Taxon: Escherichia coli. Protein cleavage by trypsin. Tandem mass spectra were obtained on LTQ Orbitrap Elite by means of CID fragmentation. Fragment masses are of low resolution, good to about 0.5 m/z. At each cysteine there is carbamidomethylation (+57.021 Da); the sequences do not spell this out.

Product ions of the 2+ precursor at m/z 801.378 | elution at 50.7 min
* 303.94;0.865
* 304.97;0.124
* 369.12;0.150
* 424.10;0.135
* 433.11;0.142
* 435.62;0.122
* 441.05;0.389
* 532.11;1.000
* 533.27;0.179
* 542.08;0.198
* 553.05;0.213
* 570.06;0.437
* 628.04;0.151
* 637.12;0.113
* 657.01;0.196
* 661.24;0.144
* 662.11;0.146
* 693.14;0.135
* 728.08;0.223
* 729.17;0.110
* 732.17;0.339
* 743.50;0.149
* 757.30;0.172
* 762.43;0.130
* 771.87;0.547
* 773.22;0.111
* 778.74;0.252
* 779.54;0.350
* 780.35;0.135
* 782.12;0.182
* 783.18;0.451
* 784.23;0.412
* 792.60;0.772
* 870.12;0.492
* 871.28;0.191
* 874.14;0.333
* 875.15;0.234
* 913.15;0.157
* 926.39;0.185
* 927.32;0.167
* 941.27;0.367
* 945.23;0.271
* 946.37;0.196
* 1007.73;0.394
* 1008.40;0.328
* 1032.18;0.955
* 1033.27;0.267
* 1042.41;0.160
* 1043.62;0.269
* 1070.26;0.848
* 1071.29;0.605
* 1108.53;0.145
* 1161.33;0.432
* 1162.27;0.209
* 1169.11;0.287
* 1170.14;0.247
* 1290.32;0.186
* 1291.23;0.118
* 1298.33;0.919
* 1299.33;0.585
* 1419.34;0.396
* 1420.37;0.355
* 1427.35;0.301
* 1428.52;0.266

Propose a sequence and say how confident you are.
(+26.02)-REEESAAAAEVEER (0.85)

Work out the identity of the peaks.
303.94 y2, 433.11 y3, 532.11 y4, 661.24 y5, 732.17 y6, 874.14 y8, 945.23 y9, 1032.18 y10, 1161.33 y11, 1290.32 y12, 1419.34 y13, 441.05 b3, 570.06 b4, 657.01 b5, 728.08 b6, 870.12 b8, 435.62 b8^2, 941.27 b9, 1070.26 b10, 1298.33 b12, 1427.35 b13, 424.10 b3-NH3, 553.05 b4-NH3, 782.12 b7-NH3, 542.08 a4, 533.27 y4+i, 729.17 b6+i, 871.28 b8+i, 875.15 y8+i, 946.37 y9+i, 1033.27 y10+i, 1071.29 b10+i, 1162.27 y11+i, 1291.23 y12+i, 1299.33 b12+i, 1420.37 y13+i, 1428.52 b13+i

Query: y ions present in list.
y2, y3, y4, y5, y6, y8, y9, y10, y11, y12 and y13.

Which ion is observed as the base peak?
At m/z 532.11 the ion is y4, which denotes the last 4 residues (VEER), charge 1+.

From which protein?
DNA-binding protein H-NS (hns, P0ACG0), residues 41 to 54.

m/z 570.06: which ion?
The signal at m/z 570.06 corresponds to b4, namely the first 4 residues (REEE), charge 1+.